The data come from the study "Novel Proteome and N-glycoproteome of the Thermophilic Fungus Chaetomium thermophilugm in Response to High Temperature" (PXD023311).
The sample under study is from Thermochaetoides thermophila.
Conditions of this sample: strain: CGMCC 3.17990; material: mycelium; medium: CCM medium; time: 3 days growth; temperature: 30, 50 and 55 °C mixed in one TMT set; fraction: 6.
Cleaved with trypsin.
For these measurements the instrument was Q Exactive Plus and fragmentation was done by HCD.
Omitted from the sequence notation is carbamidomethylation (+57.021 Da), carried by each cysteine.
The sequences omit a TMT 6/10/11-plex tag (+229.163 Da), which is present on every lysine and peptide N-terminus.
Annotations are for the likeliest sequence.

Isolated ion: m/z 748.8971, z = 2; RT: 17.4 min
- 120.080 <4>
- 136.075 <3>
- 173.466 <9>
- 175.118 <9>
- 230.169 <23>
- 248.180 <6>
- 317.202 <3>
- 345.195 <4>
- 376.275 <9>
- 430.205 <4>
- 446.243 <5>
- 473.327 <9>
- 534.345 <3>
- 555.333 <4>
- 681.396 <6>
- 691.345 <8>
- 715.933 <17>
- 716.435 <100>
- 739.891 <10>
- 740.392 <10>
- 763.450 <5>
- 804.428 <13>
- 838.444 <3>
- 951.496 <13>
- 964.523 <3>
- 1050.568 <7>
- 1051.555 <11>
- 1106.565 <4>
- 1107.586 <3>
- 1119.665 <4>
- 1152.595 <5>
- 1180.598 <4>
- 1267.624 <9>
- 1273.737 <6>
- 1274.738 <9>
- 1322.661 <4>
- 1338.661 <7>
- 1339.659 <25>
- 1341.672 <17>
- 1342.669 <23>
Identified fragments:
- Imm-F, 120.08
- y1, 175.12
- whole tag, 230.17
- b1, 317.20
- y4-NH3, 430.21
- b2, 446.24
- b5, 691.35
- prec-H2O++, 739.89
- prec-H2O++ 13C, 740.39
- b6, 804.43
- b7, 951.50
- y9, 964.52
- b8, 1050.57
- y10, 1051.56
- b9, 1107.59
- y11, 1180.60
Shortlist:
1) SESSALFVGSQR (confidence 99%)
Modified residues: only the fixed ones
Explained intensity: 31%
Bonds covered: 9 of 11
Protein match: DNA replication licensing factor MCM4 (CTHT_0057150, G0SCG6)
Organism: Chaetomium thermophilum
Measured neutral mass: 1495.780 Da